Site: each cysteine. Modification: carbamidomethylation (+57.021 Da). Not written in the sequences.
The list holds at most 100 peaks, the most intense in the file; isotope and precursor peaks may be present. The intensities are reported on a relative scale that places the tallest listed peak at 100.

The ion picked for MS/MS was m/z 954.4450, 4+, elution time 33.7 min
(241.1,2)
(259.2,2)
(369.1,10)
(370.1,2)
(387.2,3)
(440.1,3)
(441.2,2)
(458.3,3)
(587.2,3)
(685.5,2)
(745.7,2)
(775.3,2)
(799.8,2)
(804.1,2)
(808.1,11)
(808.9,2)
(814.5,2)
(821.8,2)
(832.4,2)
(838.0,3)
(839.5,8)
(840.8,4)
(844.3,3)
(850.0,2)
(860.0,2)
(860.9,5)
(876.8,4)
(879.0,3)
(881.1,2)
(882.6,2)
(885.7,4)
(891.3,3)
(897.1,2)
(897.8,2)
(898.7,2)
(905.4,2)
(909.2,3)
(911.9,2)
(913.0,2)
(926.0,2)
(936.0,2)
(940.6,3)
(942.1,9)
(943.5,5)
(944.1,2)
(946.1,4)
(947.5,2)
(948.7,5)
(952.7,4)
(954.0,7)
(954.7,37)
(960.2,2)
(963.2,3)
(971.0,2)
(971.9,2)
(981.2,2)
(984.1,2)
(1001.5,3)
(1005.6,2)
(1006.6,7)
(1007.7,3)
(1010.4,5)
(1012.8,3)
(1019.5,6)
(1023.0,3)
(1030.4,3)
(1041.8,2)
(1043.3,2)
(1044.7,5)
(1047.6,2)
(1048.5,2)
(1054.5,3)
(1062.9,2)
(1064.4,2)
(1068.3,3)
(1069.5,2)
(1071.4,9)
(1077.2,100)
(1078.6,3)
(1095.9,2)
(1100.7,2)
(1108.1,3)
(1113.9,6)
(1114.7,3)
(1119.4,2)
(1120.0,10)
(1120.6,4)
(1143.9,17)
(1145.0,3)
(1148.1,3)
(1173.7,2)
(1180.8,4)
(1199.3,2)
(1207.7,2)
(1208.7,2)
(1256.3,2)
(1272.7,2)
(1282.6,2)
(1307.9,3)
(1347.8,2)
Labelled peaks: 259.2 = b2 | 369.1 = b3-H2O | 387.2 = b3 | 440.1 = b4-H2O | 458.3 = b4 | 587.2 = b5 | 685.5 = y6 | 839.5 = b8-NH3 | 1054.5 = b10-H2O | 1077.2 = y29³⁺ or b20²⁺ | 1108.1 = y19²⁺ | 1120.0 = y30³⁺ | 1143.9 = y20²⁺ or y31³⁺
Hits:
1. EEQAEPDGTDEAEKASN[+0.9840]MYGIGCEEFLKALTKPR (prob. 0.65)
2. EEQAEPDGTDEAEKASNMYGIGCEEFLKALTKPR[+0.9840] (prob. 0.15)
Positional isomers that this scan does not fully resolve.

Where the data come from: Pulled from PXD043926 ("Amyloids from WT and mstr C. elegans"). Sample origin: Caenorhabditis elegans. The study profiles the amyloid proteome of Caenorhabditis elegans, comparing wild-type (N2) worms with an mstr strain. Amyloids were enriched from young adult worms and analysed by bottom-up proteomics. Experimental condition: strain: N2; genotype: wild type; material: whole worms; time: young adult; extract: amyloid enrichment (water-recovered, NaCl-precipitated insoluble fraction). Proteins were cut into peptides with trypsin. Tandem mass spectra were obtained on Orbitrap Fusion Lumos by means of HCD fragmentation. Fragment masses are of low resolution, good to about 0.5 m/z.